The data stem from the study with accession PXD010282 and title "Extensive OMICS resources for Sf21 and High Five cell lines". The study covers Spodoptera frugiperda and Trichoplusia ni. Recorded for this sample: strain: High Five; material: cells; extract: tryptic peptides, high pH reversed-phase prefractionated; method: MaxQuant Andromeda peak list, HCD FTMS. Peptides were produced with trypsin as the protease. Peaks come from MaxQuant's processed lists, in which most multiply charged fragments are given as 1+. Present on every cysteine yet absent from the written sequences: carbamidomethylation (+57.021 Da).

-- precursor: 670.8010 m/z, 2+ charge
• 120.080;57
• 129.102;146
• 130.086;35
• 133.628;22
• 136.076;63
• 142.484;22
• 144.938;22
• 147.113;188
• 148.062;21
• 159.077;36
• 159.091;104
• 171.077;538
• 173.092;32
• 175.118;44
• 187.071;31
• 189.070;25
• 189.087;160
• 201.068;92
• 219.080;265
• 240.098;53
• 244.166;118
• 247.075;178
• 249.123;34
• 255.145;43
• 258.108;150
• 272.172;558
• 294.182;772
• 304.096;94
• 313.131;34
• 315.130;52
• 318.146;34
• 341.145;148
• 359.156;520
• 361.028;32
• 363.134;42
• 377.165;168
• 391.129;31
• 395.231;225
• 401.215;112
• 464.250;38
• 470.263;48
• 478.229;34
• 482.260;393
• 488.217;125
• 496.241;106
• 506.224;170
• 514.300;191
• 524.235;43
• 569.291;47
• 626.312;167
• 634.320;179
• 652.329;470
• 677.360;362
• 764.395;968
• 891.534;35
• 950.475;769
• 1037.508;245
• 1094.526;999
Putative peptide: N[Deamidated]MGSWSYIEPR - 0.98
PTMs: deamidation on N1
Bonds covered: 9 of 10
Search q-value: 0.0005
Species: Trichoplusia ni
Stretches of unproven order: N1-M2
Interpreted peaks:
175.118: y1
272.172: y2
401.215: y3
514.300: y4
677.360: y5
764.395: y6
950.475: y7
1037.508: y8
1094.526: y9
247.075: b2
304.096: b3
391.129: b4
255.145: y2-NH3
219.080: a2
363.134: a4
189.070: MG internal
136.076: imm(Y)
159.091: imm(W)